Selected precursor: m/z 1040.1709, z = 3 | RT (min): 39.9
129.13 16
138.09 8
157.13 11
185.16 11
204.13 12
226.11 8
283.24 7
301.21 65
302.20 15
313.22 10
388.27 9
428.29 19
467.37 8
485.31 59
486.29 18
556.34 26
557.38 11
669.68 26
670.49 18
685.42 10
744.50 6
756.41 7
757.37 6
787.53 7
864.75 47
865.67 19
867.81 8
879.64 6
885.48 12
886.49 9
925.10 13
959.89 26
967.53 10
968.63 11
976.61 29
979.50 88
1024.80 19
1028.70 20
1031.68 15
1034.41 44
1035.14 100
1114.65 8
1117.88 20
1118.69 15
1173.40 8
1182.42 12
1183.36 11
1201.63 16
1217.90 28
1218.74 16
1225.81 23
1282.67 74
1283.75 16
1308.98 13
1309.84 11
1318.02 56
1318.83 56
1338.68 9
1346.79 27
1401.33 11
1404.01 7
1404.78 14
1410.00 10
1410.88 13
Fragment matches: y2 +GK at 204.13, y3 +P at 301.21, y4 +S at 388.27, y5 +P at 485.31, y11 at 1114.65, y12 +S at 1201.63, y13 +H at 1338.68, y19²⁺ at 1024.80, y22²⁺ +EAD at 1182.42, y23²⁺ +A at 1217.90, y26²⁺ +DKE at 1404.01, b2 +SP at 185.16, b3 +K at 313.22, b4 +D at 428.29, b6 +KE at 685.42, b7 +A at 756.41, b22²⁺ at 1225.81, b24²⁺ +LA at 1318.02, b26²⁺ +PS at 1410.00, y1-H2O at 129.13, y3-H2O at 283.24, y5-H2O at 467.37, a2 or b3²⁺ at 157.13, y6 or b5 at 556.34, y9 or b8 at 885.48, y21²⁺ or b20²⁺ at 1117.88, precursor-H2O³⁺ at 1034.41, y5 M+1 at 486.29
Leading candidate: SPKDKEAEADLSFQSFHSTQTDLAPSPGK
Reliability: near certain
Theoretical neutral mass: 3117.4891 Da; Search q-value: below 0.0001; Source protein: Ankycorbin (Rai14, Q9EP71); Position in protein: 374-402; Observed mass: 3117.491 Da; Order not shown by the fragments: S1-P2, K5-E6, E8-D10, L11-F16, T19-D22, L23-A24, G28-K29

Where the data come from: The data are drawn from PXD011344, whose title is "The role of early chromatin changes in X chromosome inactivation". Source species: Mus musculus. Experimental condition: strain: TX1072 female embryonic stem cell line or derived clone; material: embryonic stem cell nuclear extract; extract: anti-FLAG immunoprecipitation, on-bead digest. The peptides result from digestion with trypsin. The instrument in this experiment was Orbitrap Fusion; ions were fragmented by HCD. MS2 resolution: low (0.5 m/z tolerance).